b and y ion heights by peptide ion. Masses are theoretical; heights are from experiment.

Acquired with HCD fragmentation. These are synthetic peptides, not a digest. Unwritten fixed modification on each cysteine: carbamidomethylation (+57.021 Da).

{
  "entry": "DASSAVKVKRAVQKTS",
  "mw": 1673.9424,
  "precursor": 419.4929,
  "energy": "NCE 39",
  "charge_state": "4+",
  "peakList": [[106.050,100,"y1"],[187.071,76,"b2"],[207.098,64,"y2"],[317.182,20,"y6^2+"],[335.193,20,"y3"],[415.266,12,"y11^3+"],[438.945,12,"y12^3+"],[459.280,20,"y8^2+"],[467.956,32,"y13^3+"],[496.967,20,"y14^3+"],[508.814,36,"y9^2+"],[572.862,68,"y10^2+"],[622.396,28,"y11^2+"],[657.914,28,"y12^2+"],[917.553,16,"y8"],[1016.621,12,"y9"]]
}

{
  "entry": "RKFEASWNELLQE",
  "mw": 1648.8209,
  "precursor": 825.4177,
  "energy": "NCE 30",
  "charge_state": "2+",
  "peakList": [[148.060,5,"y1"],[276.119,66,"y2"],[285.203,4,"b2"],[389.203,24,"y3"],[432.272,5,"b3"],[453.235,3,"b7^2+"],[502.287,4,"y4"],[510.257,11,"b8^2+"],[561.314,18,"b4"],[574.778,97,"b9^2+"],[631.330,100,"y5"],[632.352,18,"b5"],[687.862,35,"b11^2+"],[719.383,12,"b6"],[751.891,19,"b12^2+"],[905.463,17,"b7"],[1019.506,17,"b8"],[1148.548,52,"b9"],[1261.632,54,"b10"],[1374.716,66,"b11"]]
}

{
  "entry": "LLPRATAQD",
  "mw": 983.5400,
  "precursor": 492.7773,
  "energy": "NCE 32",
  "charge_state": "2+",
  "peakList": [[134.045,8,"y1"],[227.175,12,"b2"],[262.103,3,"y2"],[379.693,4,"y7^2+"],[652.414,3,"b6"],[723.451,11,"b7"],[758.379,100,"y7"],[851.510,4,"b8"],[871.463,3,"y8"]]
}

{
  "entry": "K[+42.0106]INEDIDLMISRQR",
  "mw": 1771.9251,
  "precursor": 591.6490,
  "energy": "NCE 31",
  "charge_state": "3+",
  "peakList": [[175.119,3,"y1"],[284.197,7,"b2"],[398.240,2,"b3"],[452.263,24,"y7^2+"],[509.777,2,"y8^2+"],[566.319,14,"y9^2+"],[623.832,9,"y10^2+"],[688.354,11,"y11^2+"],[745.375,100,"y12^2+"],[801.917,24,"y13^2+"],[903.519,1,"y7"]]
}

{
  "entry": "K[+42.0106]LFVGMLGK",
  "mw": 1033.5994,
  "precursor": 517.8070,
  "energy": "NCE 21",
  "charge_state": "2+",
  "peakList": [[147.113,2,"y1"],[204.134,12,"y2"],[284.197,47,"b2"],[317.218,6,"y3"],[431.265,19,"b3"],[448.259,2,"y4"],[505.280,26,"y5"],[530.334,9,"b4"],[604.349,23,"y6"],[718.396,4,"b6"],[751.417,100,"y7"],[831.480,7,"b7"],[864.501,11,"y8"],[888.501,2,"b8"]]
}

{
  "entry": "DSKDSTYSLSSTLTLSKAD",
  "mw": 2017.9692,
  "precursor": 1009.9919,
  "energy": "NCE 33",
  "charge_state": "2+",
  "peakList": [[203.066,7,"b2"],[331.161,35,"b3"],[333.177,79,"y3"],[420.209,100,"y4"],[446.188,86,"b4"],[533.220,27,"b5"],[533.293,26,"y5"],[542.743,6,"b10^2+"],[743.849,9,"b14^2+"],[747.425,14,"y7"],[797.331,24,"b7"],[843.907,5,"b16^2+"],[848.472,11,"y8"],[884.363,13,"b8"],[908.962,8,"y17^2+"],[935.504,17,"y9"],[943.473,18,"b18^2+"],[952.478,17,"y18^2+"],[997.447,16,"b9"],[1022.536,36,"y10"],[1084.479,10,"b10"],[1135.620,18,"y11"],[1171.511,6,"b11"],[1222.652,34,"y12"],[1272.559,7,"b12"],[1385.716,27,"y13"],[1486.764,19,"y14"],[1573.796,13,"y15"],[1686.807,5,"b16"],[1688.823,12,"y16"]]
}

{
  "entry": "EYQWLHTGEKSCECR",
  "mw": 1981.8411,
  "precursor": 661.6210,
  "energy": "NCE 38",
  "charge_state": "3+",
  "peakList": [[175.119,29,"y1"],[293.113,6,"b2"],[335.150,56,"y2"],[356.131,3,"y5^2+"],[420.179,8,"y6^2+"],[421.172,10,"b3"],[464.192,15,"y3"],[513.211,11,"y8^2+"],[563.734,38,"y9^2+"],[624.223,44,"y4"],[632.264,65,"y10^2+"],[688.806,17,"y11^2+"],[711.255,100,"y5"],[781.846,16,"y12^2+"],[839.350,43,"y6"],[845.875,7,"y13^2+"],[968.392,11,"y7"],[1025.414,81,"y8"],[1126.462,81,"y9"],[1263.521,22,"y10"],[1376.604,6,"y11"]]
}

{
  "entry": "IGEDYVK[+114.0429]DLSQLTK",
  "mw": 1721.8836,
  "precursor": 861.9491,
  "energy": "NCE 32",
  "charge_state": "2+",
  "peakList": [[147.113,16,"y1"],[171.113,16,"b2"],[248.160,39,"y2"],[300.155,12,"b3"],[361.245,22,"y3"],[415.182,28,"b4"],[489.303,14,"y4"],[523.796,8,"y8^2+"],[573.330,11,"y9^2+"],[576.335,40,"y5"],[578.246,15,"b5"],[654.862,10,"y10^2+"],[677.314,9,"b6"],[689.419,34,"y6"],[712.375,5,"y11^2+"],[776.896,5,"y12^2+"],[804.446,72,"y7"],[919.452,8,"b7"],[1034.479,7,"b8"],[1046.584,100,"y8"],[1145.652,48,"y9"],[1147.563,3,"b9"],[1234.595,2,"b10"],[1308.716,22,"y10"],[1362.654,3,"b11"],[1423.743,11,"y11"],[1475.738,2,"b12"],[1552.785,2,"y12"],[1609.807,5,"y13"]]
}

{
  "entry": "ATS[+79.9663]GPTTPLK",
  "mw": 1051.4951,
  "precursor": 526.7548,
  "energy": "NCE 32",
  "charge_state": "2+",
  "peakList": [[147.113,53,"y1"],[173.092,40,"b2"],[260.197,11,"y2"],[328.703,41,"y6^2+"],[340.090,6,"b3"],[357.250,100,"y3"],[458.297,21,"y4"],[491.236,10,"y9^2+"],[559.345,25,"y5"],[656.398,64,"y6"],[713.419,67,"y7"],[880.418,38,"y8"]]
}

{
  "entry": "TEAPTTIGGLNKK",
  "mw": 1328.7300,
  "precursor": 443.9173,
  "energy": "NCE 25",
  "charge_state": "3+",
  "peakList": [[147.113,2,"y1"],[231.098,33,"b2"],[280.182,1,"y5^2+"],[302.135,6,"b3"],[308.692,5,"y6^2+"],[365.235,5,"y7^2+"],[389.251,2,"y3"],[415.758,1,"y8^2+"],[466.282,5,"y9^2+"],[502.335,1,"y4"],[514.809,55,"y10^2+"],[550.327,100,"y11^2+"],[559.356,5,"y5"],[601.283,8,"b6"],[614.848,14,"y12^2+"],[616.378,37,"y6"],[729.462,7,"y7"],[830.509,5,"y8"],[931.557,5,"y9"],[1028.610,1,"y10"]]
}